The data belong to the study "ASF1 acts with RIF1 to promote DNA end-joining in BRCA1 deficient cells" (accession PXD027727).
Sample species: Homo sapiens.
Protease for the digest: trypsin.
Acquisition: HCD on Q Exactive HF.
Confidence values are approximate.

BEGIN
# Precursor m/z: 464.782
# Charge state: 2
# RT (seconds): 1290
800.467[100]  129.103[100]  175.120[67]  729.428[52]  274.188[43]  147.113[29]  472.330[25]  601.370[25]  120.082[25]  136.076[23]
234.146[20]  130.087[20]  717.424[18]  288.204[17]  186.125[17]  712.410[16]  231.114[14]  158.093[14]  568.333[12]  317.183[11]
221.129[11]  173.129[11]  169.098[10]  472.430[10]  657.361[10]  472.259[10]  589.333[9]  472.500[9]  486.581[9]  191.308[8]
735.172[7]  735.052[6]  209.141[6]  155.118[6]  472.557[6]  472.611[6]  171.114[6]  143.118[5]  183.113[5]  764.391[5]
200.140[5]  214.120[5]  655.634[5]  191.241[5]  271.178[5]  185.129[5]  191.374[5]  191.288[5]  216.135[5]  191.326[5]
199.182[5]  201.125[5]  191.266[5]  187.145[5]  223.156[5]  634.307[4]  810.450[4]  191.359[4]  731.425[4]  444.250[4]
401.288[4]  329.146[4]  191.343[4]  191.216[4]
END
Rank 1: KAQEALIR, firm, 99%
PTMs: none; Formula: C40H73N13O12; Calculated mass: 927.5502 Da; Share of listed intensity explained: 35%; Protein: Unhealthy ribosome biogenesis protein 2 homolog (URB2, Q14146); Protein positions: 447-454; Measured neutral mass: 927.549 Da
Fragment annotation:
- 158.093: y1-NH3
- 175.120: y1
- 183.113: b2-NH3
- 200.140: b2
- 271.178: y2-NH3
- 288.204: y2
- 329.146: internal-AQE
- 401.288: y3
- 472.330: y4
- 601.370: y5
- 729.428: y6
- 800.467: y7